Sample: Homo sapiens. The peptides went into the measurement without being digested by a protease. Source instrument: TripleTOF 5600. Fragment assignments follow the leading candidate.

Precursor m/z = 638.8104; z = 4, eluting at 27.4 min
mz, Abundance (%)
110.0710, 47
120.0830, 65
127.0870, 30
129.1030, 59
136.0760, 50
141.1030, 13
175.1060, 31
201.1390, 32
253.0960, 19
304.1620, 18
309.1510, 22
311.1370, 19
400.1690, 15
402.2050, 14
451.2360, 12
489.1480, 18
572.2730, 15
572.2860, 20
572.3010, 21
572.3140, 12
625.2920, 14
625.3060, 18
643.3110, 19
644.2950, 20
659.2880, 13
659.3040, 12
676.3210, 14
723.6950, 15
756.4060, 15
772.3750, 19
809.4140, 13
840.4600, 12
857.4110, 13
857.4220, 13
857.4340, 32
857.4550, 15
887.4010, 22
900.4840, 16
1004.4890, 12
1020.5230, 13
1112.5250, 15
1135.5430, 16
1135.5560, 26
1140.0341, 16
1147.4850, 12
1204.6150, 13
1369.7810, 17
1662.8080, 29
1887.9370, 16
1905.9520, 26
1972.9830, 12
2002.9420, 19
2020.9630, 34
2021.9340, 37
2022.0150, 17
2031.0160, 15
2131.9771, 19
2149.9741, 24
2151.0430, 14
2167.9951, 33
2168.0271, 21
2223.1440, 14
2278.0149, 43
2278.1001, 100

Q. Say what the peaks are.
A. 110.07 (immonium H), 120.08 (immonium F), 127.09 (a2), 175.11 (y2), 311.14 (b4-H2O), 400.17 (int. DHF), 402.21 (int. SDKA), 572.27 (b6), 625.29 (b7-H2O), 643.31 (b7), 756.41 (b8), 857.43 (b9), 1004.49 (b10), 1112.53 (y19++), 1135.54 (b11), 1140.03 (b20++), 1662.81 (b15), 2021.93 (b18), 2151.04 (b19)

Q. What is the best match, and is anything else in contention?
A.
- GPSSDKALTFMKDHFLMDEQVVG [0.99]

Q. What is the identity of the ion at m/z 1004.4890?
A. The peak at m/z 1004.4890 is assigned to b10, which represents the first 10 residues (GPSSDKALTF), charge 1+.